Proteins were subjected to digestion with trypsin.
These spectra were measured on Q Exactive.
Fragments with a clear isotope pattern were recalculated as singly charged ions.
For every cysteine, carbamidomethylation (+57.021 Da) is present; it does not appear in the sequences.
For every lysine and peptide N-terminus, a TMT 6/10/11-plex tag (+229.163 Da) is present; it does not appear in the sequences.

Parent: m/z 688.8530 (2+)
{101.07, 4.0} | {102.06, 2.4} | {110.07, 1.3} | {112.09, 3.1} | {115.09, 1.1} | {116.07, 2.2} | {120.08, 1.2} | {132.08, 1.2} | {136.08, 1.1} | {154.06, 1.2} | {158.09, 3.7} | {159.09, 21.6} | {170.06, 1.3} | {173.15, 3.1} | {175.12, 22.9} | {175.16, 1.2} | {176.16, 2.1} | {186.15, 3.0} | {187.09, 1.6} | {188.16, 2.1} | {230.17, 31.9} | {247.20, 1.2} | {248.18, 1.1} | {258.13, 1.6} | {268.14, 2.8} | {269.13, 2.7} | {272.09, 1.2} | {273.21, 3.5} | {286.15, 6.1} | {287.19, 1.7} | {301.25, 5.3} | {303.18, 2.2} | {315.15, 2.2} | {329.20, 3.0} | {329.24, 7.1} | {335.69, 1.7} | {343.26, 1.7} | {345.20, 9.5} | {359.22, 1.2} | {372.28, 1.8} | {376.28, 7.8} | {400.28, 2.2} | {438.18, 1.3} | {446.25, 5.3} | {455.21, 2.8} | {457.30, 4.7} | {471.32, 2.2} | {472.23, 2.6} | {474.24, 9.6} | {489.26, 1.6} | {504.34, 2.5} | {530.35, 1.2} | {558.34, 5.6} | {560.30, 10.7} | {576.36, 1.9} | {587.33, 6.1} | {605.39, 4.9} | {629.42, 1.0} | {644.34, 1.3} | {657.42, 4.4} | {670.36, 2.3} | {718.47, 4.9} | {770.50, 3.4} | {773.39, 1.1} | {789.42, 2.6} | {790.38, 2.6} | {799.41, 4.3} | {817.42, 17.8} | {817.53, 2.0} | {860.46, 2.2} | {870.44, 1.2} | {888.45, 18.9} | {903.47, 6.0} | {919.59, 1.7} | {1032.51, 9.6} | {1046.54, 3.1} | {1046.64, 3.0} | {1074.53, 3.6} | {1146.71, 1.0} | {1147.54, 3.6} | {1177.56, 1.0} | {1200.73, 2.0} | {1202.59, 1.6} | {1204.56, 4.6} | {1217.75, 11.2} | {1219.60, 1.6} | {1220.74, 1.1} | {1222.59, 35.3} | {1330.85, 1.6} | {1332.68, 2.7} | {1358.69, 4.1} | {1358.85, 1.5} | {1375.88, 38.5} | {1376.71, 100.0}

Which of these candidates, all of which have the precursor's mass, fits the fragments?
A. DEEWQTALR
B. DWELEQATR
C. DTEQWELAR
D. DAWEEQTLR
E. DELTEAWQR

Candidate E, DELTEAWQR. Series b and y, matched ions: 6 for A, 5 for B, 5 for C, 4 for D and 14 for E.

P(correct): 0.99
Identified fragments:
1376.71	precursor
230.17	whole tag
175.12	y1
159.09	Imm-W
888.45	b6
817.42	b5
560.30	y4
474.24	b2
1032.51	y8
345.20	b1
587.33	b3
286.15	y2-NH3
903.47	y7
446.25	a2
799.41	b5-H2O
101.07	Imm-Q
158.09	y1-NH3
1074.53	b7
112.09	Imm-R-NH3
1046.54	a7
790.38	y6
789.42	a5
472.23	y3-NH3
102.06	Imm-E
670.36	b4-H2O
303.18	y2
860.46	a6
1202.59	b8
489.26	y3
870.44	b6-H2O